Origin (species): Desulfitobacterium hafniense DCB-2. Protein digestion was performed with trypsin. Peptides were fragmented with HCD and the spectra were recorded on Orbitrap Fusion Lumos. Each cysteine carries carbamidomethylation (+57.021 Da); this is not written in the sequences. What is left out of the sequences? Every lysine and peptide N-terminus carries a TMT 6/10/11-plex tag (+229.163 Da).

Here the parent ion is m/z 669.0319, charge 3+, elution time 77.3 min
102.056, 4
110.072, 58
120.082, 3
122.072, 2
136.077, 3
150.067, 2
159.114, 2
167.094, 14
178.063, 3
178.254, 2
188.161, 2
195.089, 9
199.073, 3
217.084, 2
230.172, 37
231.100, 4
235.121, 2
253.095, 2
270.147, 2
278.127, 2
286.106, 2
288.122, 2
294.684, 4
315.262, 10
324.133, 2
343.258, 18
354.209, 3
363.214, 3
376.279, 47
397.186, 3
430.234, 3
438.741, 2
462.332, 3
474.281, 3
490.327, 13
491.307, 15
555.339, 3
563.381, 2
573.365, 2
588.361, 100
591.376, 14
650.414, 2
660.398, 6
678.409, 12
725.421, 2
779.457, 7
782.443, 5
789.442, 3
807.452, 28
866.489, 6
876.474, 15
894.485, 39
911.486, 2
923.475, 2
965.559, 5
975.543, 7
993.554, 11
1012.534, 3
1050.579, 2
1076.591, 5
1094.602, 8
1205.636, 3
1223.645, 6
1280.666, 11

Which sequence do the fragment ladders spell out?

The precursor is at m/z 669.0319, its charge is 3+, and its neutral mass is 2004.074 Da.

Stepping through the y ions from the C-terminus, beginning from water plus a proton (19.018):
y1 376.279: +357.261 = K(+229.16)
y2 491.307: +115.028 = D
y3 588.361: +97.054 = P
y4 725.421: +137.060 = H
y5 782.443: +57.022 = G
y6 911.486: +129.043 = E
y7 1012.534: +101.048 = T
From the final y ion to the full peptide (MH+): 992.55 = a gap, not read here

b series (read from the N-terminus; start 1.007, a proton):
b1 343.258: +342.251 = L/I with the terminal +229.16
b2 490.327: +147.069 = F
b3 591.376: +101.049 = T
b4 678.409: +87.033 = S
b5 807.452: +129.043 = E
b6 894.485: +87.033 = S
b7 993.554: +99.069 = V
b8 1094.602: +101.048 = T
b9 1223.645: +129.043 = E
b10 1280.666: +57.021 = G

The matched peptide reads LFTSESVTEGHPDK and has a calculated mass of 2004.057 Da. Telling L from I takes more than these masses.

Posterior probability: 0.99
Labelled peaks:
- 102.056: imm. E
- 110.072: imm. H
- 120.082: imm. F
- 167.094: internal-GH-28
- 195.089: internal-GH
- 199.073: internal-SE-18
- 217.084: internal-SE
- 230.172: whole tag
- 231.100: internal-TE
- 235.121: internal-HP
- 288.122: internal-TEG
- 294.684: y3^2
- 315.262: a1
- 324.133: internal-EGH
- 343.258: b1
- 354.209: y4-18^2
- 363.214: y4^2
- 376.279: y1
- 462.332: a2
- 474.281: y2-17
- 490.327: b2
- 491.307: y2
- 563.381: a3
- 573.365: b3-18
- 588.361: y3
- 591.376: b3
- 650.414: a4
- 660.398: b4-18
- 678.409: b4
- 725.421: y4
- 779.457: a5
- 782.443: y5
- 789.442: b5-18
- 807.452: b5
- 866.489: a6
- 876.474: b6-18
- 894.485: b6
- 911.486: y6
- 965.559: a7
- 975.543: b7-18
- 993.554: b7
- 1012.534: y7
- 1076.591: b8-18
- 1094.602: b8
- 1205.636: b9-18
- 1223.645: b9
- 1280.666: b10